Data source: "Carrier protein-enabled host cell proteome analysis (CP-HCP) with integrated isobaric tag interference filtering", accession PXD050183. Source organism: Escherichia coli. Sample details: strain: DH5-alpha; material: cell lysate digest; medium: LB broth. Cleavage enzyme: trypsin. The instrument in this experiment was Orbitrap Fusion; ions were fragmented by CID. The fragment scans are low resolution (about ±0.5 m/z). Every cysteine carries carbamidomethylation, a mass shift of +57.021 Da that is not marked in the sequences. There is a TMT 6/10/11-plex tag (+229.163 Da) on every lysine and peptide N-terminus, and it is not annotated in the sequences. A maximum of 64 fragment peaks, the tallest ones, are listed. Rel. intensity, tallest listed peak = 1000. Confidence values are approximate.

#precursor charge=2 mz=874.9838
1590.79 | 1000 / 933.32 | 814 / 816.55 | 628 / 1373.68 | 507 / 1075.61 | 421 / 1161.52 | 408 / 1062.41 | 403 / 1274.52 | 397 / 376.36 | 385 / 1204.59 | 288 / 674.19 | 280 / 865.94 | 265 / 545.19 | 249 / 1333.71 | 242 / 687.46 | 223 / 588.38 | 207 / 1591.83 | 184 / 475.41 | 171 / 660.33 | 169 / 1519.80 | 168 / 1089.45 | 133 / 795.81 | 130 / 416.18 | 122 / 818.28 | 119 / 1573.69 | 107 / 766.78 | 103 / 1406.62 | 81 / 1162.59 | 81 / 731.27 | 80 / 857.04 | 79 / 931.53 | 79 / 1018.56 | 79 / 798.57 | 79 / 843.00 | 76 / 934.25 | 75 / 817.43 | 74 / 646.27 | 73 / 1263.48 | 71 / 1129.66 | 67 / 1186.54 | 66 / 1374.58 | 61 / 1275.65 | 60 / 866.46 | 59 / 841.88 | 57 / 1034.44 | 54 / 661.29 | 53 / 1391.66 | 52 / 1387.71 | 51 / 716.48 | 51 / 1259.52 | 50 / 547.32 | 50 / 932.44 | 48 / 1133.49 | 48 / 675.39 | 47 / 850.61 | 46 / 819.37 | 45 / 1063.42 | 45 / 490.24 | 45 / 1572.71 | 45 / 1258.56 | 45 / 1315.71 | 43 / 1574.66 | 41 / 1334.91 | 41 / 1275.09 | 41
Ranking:
  WEEGSDEVLVK	0.99
Elemental formula: C73[13C]8H127N15[15N]2O25 | Monoisotopic mass: 1747.9398 Da | Precursor mass error: +7.6 ppm | Intensity explained: 69% | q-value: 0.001
Peak identities:
- y1+, 376.36
- b1+, 416.18
- y2+, 475.41
- b2+, 545.19
- y3+, 588.38
- a3+, 646.27
- b3+, 674.19
- y4+, 687.46
- b4+, 731.27
- y5-H2O+, 798.57
- y5+, 816.55
- y5+ M+1, 817.43
- b5+, 818.28
- b5+ M+1, 819.37
- p-H2O++, 865.94
- y6+, 931.53
- y6+ M+1, 932.44
- b6+, 933.32
- b6+ M+1, 934.25
- y7+, 1018.56
- a7+, 1034.44
- b7+, 1062.41
- b7+ M+1, 1063.42
- y8+, 1075.61
- a8+, 1133.49
- b8+, 1161.52
- b8+ M+1, 1162.59
- y9-H2O+, 1186.54
- y9+, 1204.59
- b9+, 1274.52
- y10-H2O+, 1315.71
- y10+, 1333.71
- b10+, 1373.68
- b10+ M+1, 1374.58